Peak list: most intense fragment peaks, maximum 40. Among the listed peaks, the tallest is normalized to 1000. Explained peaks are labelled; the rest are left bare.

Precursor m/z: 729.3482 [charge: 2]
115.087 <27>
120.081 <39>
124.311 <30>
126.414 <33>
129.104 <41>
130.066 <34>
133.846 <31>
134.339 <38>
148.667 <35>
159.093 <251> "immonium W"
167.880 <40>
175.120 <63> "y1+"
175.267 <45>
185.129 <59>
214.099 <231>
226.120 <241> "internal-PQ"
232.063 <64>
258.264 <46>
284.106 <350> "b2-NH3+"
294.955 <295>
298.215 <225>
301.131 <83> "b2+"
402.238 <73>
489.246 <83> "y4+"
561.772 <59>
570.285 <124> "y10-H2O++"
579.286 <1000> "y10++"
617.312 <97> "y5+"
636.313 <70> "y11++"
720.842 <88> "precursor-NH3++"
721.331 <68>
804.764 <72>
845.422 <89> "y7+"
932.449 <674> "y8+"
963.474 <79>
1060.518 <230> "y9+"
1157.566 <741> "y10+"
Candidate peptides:
#1 WNPQSDLQAQDR | almost certain
PTMs: none | Chemical formula: C61H92N20O22 | Monoisotopic mass: 1456.6695 Da | Precursor mass error: +8.5 ppm | Matched intensity: 72% | From protein: Lymphoid-specific helicase (HELLS, Q9NRZ9) | Measured neutral mass: 1456.682 Da | Stretches of unproven order: D6-L7, A9-D11

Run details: The sample was obtained from Homo sapiens. How were the ions fragmented? By HCD.